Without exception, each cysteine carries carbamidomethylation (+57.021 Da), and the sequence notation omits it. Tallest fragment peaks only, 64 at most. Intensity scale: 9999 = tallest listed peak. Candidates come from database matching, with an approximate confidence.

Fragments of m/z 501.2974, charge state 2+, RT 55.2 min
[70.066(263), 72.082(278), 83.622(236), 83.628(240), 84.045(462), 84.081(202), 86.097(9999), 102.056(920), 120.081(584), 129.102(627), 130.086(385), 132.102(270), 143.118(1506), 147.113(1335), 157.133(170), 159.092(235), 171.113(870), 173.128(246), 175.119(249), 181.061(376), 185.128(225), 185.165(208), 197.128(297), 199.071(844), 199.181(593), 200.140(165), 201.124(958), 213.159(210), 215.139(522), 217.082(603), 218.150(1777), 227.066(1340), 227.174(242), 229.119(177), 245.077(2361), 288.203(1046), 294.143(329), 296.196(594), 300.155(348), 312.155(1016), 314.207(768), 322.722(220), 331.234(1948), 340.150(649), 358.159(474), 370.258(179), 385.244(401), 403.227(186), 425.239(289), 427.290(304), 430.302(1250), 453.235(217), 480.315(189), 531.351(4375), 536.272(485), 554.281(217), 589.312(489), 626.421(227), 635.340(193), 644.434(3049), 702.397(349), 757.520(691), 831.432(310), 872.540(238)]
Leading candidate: EDILTVLAK (0.99)
Calculated mass: 1000.5805 Da; Precursor mass error: -0.2 ppm; Explained intensity: 77%; Protein: Basement membrane-specific heparan sulfate proteoglycan core protein (PSYICH_LOCUS13547, A0A9P0D2X8); Protein positions: 2321-2329; Observed mass: 1000.580 Da; Stretches of unproven order: none
Peak identities:
72.08  immonium V
84.05  immonium E-H2O
84.08  immonium K-NH3
86.10  immonium L/I
102.06  a1
129.10  y1-H2O
130.09  y1-NH3
147.11  y1
157.13  int LA-CO
185.13  int LA
185.17  int VL-CO
197.13  int LT-H2O
199.18  int IL-CO
200.14  y2-H2O
201.12  y2-NH3
213.16  int VL
215.14  int LT
217.08  a2
218.15  y2
227.07  b2-H2O
227.17  int IL
229.12  int DI
245.08  b2
314.21  y3-NH3
322.72  y6++
331.23  y3
340.15  b3-H2O
358.16  b3
370.26  y7-H2O++
385.24  int TVLA
427.29  int ILTV
430.30  y4
453.24  b4-H2O
531.35  y5
554.28  b5-H2O
626.42  y6-H2O
644.43  y6
757.52  y7
872.54  y8
Likely co-fragmented peptide: GIEIWDIR, 2+, precursor 501.27. Ions: b2 171.11, y1 175.12, y2 288.20, b3 300.16, y3 403.23, y4 589.31, y5 702.40, y6 831.43

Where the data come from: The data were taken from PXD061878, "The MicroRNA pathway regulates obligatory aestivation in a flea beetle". The sample was obtained from Psylliodes chrysocephalus. Conditions of this sample: material: whole body, adult females (pool of 4). Cleavage enzyme: trypsin. Tandem mass spectra were obtained on Q Exactive by means of HCD fragmentation.